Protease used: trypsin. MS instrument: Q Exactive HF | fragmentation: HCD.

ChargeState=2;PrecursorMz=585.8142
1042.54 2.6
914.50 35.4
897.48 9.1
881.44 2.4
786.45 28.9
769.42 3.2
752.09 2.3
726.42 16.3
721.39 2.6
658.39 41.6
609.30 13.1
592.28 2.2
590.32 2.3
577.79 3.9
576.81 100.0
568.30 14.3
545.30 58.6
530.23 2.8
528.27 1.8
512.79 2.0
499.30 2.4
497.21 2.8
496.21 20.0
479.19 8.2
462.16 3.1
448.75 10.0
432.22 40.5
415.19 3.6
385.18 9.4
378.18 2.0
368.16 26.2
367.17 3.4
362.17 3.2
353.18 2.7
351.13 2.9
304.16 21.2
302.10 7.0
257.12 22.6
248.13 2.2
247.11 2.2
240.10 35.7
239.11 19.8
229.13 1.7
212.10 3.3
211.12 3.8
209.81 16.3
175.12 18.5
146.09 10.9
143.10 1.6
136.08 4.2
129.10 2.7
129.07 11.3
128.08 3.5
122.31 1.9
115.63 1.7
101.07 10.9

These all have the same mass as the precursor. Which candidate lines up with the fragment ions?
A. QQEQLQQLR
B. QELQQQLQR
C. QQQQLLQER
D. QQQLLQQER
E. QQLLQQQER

The answer is C, QQQQLLQER.

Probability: 0.99
Ion assignments: 175.12 is y1+, 304.16 is y2+, 432.22 is y3+, 545.30 is y4+, 658.39 is y5+, 786.45 is y6+, 914.50 is y7+, 257.12 is b2+, 385.18 is b3+, 415.19 is y3-NH3+, 769.42 is y6-NH3+, 897.48 is y7-NH3+, 448.75 is y7-H2O++, 239.11 is b2-H2O+, 240.10 is b2-NH3+, 367.17 is b3-H2O+, 368.16 is b3-NH3+, 496.21 is b4-NH3+, 609.30 is b5-NH3+, 101.07 is a1+, 576.81 is prec-H2O++